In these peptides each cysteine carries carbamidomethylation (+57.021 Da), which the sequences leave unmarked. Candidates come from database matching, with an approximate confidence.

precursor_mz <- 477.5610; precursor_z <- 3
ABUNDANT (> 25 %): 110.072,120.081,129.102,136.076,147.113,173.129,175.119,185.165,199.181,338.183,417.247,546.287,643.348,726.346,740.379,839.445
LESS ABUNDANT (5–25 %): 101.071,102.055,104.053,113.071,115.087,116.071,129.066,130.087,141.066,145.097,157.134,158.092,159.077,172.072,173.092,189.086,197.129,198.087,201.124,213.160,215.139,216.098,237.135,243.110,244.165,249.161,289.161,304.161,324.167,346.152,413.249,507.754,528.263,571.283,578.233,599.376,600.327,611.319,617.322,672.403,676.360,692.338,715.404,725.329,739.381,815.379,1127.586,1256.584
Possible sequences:
  VHSFGDGNAELER - 99%
Molecular formula: C60H91N19O22
Error: +1.8 ppm
Share of listed intensity explained: 29%
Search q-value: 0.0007
Neutral mass: 1429.661 Da
Residues whose order the peaks leave open: V1-H2, F4-G5, D6-N8
Fragment ions: 102.06 -> immonium E | 110.07 -> immonium H | 120.08 -> immonium F | 158.09 -> y1-NH3 | 175.12 -> y1 | 237.14 -> b2 | 243.11 -> int. GNA | 304.16 -> y2 | 324.17 -> b3 | 417.25 -> y3 | 528.26 -> b5 | 546.29 -> y4 | 617.32 -> y5

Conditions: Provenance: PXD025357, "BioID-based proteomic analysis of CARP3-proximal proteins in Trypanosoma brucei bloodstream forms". Species sampled: Trypanosoma brucei. Recorded for this sample: material: cells; time: bloodstream form. The digesting enzyme was trypsin. Spectrometer: Q Exactive. Fragments with a clear isotope pattern were recalculated as singly charged ions.